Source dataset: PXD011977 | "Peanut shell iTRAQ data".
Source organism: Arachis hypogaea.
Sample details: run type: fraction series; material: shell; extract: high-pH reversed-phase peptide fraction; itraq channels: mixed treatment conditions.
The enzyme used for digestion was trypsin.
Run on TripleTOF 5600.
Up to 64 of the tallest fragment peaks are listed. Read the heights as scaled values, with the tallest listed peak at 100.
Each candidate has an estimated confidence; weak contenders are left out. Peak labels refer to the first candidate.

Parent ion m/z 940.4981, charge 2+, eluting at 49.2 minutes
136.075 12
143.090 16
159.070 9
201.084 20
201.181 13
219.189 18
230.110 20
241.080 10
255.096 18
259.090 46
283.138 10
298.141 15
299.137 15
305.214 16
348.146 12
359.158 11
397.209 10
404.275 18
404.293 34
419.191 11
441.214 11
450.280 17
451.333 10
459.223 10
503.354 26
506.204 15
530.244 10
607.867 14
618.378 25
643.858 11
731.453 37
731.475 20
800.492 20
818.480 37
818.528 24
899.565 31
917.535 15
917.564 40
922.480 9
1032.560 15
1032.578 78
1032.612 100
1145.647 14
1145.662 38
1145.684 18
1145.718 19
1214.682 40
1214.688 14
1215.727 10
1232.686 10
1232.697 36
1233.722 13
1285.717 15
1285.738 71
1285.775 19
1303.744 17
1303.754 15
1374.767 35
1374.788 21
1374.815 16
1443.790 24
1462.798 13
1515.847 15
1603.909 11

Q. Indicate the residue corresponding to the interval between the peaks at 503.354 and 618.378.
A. Subtraction gives 115.024, which matches the residue mass of aspartate (D) (115.027).

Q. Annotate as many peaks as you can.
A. {"b7": 1032.578, "b10-H2O": 1285.738, "y2-H2O": 259.090, "b6": 917.564, "b8": 1145.662, "b5": 818.480, "b4": 731.453, "b9": 1232.697, "b6-H2O": 899.565, "b2": 503.354, "b3": 618.378, "b12-H2O": 1443.790, "b11": 1374.788, "b5-H2O": 800.492, "b1": 404.275, "b10": 1303.744, "cleaved tag": 305.214, "y5": 506.204, "b9-H2O": 1214.688, "y3": 348.146, "SAAE internal": 359.158, "b14": 1603.909}

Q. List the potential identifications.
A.
- [iTRAQ8plex]-VVDLSVDLSAASAAEE: near certain

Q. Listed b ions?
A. b1, b2, b3, b4, b5, b6, b7, b8, b9, b10, b11 and b14.

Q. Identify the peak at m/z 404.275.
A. m/z 404.275: b1, the first residue (V), charge 1+.

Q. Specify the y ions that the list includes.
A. y3 and y5.

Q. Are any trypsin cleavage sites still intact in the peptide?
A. None present.